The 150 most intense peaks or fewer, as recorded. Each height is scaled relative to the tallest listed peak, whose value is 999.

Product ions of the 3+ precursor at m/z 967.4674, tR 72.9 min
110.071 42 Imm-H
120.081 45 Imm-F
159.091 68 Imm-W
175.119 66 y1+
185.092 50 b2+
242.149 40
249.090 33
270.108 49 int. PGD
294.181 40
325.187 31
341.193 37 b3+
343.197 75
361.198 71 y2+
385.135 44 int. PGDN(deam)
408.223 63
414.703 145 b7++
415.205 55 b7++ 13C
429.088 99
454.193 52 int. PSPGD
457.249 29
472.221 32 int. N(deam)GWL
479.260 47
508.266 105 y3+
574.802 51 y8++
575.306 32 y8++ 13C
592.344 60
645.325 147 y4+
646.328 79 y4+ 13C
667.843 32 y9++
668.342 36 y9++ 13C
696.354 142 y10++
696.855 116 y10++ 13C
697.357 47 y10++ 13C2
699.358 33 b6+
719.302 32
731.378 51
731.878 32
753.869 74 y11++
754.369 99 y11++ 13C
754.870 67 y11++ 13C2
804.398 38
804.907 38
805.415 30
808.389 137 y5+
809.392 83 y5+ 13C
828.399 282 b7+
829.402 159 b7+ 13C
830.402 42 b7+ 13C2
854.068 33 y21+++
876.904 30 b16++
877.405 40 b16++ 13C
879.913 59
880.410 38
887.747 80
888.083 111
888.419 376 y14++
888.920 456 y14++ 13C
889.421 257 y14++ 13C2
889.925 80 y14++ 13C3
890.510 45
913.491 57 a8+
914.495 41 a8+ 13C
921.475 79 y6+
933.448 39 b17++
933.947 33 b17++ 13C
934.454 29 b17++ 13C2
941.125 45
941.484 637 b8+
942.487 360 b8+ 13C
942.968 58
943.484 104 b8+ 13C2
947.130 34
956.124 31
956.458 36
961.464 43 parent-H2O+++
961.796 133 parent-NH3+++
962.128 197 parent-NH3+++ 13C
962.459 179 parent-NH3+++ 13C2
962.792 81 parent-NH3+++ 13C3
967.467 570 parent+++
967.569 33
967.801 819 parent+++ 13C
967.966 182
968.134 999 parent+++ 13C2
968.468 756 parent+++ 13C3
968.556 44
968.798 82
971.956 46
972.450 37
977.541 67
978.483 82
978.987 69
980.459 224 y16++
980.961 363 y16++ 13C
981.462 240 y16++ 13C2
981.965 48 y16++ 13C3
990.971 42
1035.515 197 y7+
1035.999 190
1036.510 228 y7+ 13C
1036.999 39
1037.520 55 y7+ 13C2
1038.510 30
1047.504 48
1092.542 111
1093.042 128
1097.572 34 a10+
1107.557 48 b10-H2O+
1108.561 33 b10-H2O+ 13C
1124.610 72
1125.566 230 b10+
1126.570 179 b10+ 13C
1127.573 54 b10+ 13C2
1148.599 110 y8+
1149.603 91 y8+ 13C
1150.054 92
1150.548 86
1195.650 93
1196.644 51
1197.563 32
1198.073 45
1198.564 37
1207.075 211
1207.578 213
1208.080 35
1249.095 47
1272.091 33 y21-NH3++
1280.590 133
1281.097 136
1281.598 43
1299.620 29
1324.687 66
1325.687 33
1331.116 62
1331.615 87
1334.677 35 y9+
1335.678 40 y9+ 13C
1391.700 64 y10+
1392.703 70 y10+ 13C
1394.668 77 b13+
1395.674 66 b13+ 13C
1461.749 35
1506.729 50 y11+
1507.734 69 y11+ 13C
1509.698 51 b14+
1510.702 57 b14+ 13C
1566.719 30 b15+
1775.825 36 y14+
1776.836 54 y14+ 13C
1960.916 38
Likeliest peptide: SPRPFNEIPSPGDN(deam)GWLNLYHFWR
How sure: 99%
Molecular formula: C136H186N36O36
Theoretical neutral mass: 2899.3830 Da
Explained intensity: 74%
Source protein: Cholesterol side-chain cleavage enzyme, mitochondrial (CYP11A1, P05108)
Location: 44-67
Organism: Homo sapiens
Precursor neutral mass: 2899.380 Da

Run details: This one is from Homo sapiens. Experimental condition: clinical group: histologically normal; time: adult; material: adrenal gland; extract: SDS-PAGE gel protein fractionation; method: gel fractionation, LTQ Orbitrap Velos; fraction: 19. Digestion enzyme: trypsin. The fragments were produced by HCD.